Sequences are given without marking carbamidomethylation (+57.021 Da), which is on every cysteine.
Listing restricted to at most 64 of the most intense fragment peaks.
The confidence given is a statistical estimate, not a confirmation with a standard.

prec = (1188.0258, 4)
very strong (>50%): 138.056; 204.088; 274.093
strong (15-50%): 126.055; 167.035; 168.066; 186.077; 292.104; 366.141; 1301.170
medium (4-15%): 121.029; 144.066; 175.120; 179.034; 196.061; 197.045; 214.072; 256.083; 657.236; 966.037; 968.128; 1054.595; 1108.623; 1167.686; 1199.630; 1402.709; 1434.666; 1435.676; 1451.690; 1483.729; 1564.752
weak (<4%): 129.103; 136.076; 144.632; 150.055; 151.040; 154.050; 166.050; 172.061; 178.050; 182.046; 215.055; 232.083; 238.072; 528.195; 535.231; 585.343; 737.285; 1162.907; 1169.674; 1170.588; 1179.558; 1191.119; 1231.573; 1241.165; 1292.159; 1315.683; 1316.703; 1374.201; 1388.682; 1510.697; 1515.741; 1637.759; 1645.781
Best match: KIESINQQLLPLGN[Glycan:HexNAc4Hex5Fuc1NeuAc2]ISDNMDR - 0.90
PTMs: an N-glycan of composition HexNAc4Hex5Fuc1NeuAc2 on N14; Formula: C191H318N36O100S; Calculated monoisotopic mass: 4748.0626 Da; Precursor error: +2.4 ppm; From protein: Laminin subunit alpha-3 (LAMA3, Q16787); Residues: 2352-2372; Protein's organism: Homo sapiens; Measured neutral mass: 4748.074 Da; Residues the ladder does not order: K1-L9, P11-I15, S16-D17, N18-D20
Annotated peaks: 274.093 NeuAc-H2O | 204.088 HexNAc | 138.056 HexNAc fragment | 168.066 HexNAc-2H2O | 366.141 HexHexNAc | 292.104 NeuAc | 186.077 HexNAc-H2O | 1301.170 Y1^2 | 1167.686 b10 | 1402.709 Y2^2 | 175.120 y1 | 144.066 HexNAc fragment | 657.236 HexHexNAcNeuAc | 1199.630 Y0^2 | 1564.752 Y4^2 | 1483.729 Y3^2 | 1054.595 b9 | 528.195 Hex2HexNAc | 1374.201 Y1+Fuc^2 | 737.285 y6 | 535.231 y4 | 1645.781 Y5^2 | 1231.573 y11

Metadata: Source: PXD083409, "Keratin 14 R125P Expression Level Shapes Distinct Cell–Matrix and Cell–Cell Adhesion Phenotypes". Source species: Homo sapiens. Cells grown 72 h, crosslinked with DTBP, lysed in RIPA, cell bodies washed off, adhesion complexes scraped, acetone-precipitated, in-gel trypsin digested; nanoLC-MS/MS (UltiMate 3000, Q Exactive HF, 60 min gradient), Mascot/Scaffold spectral counting. Enzyme: trypsin. These spectra were measured on Q Exactive HF.